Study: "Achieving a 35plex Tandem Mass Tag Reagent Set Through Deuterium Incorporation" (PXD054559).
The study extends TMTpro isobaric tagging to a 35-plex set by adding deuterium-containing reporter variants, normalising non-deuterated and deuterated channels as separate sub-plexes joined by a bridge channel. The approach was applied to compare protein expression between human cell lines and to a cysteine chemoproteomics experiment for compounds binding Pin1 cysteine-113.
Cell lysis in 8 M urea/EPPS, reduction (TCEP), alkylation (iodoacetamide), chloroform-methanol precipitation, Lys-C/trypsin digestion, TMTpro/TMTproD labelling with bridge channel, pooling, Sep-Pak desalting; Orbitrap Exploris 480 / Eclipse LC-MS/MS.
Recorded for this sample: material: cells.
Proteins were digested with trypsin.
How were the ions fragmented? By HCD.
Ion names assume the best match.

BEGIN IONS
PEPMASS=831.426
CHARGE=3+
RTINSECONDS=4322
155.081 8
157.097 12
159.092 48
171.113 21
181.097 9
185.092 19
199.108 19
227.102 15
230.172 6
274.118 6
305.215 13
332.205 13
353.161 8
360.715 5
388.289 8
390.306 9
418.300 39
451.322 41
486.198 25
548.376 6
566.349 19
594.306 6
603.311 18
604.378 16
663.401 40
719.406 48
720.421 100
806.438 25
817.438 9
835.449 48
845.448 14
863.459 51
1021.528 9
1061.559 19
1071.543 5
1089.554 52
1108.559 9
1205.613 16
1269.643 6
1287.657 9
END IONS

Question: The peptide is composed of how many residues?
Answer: The peptide is 17 residues long.

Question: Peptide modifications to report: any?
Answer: Reportable modification: yes; a TMTpro tag on the N-terminus and a TMTpro tag on K17.

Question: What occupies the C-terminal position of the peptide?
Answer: K = lysine.

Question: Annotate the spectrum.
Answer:
- 451.322: y1
- 566.349: y2
- 663.401: y3
- 332.205: y3^2+
- 720.421: y4
- 360.715: y4^2+
- 835.449: y5
- 1021.528: y6
- 1108.559: y7
- 1205.613: y8
- 603.311: y8^2+
- 418.300: b1
- 604.378: b2
- 719.406: b3
- 806.438: b4
- 863.459: b5
- 1089.554: b7
- 1287.657: b9
- 817.438: y5-H2O
- 594.306: y8-H2O^2+
- 845.448: b5-H2O
- 1071.543: b7-H2O
- 1269.643: b9-H2O
- 390.306: a1
- 1061.559: a7
- 155.081: int. GP
- 157.097: int. PS-CO
- 171.113: int. PT-CO
- 181.097: int. PT-H2O
- 185.092: int. PS
- 199.108: int. PT
- 227.102: int. PE
- 274.118: int. SW
- 486.198: int. PSWD
- 159.092: Imm-W
- 305.215: intact tag

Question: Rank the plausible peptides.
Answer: [TMTpro]-LWDSGPEPTPSWDGPDK[TMTpro]
Confidence: 99%

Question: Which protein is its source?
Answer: E3 ubiquitin-protein ligase RNF31 (RNF31, Q96EP0), residues 624 to 640.

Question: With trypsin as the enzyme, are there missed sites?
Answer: None present.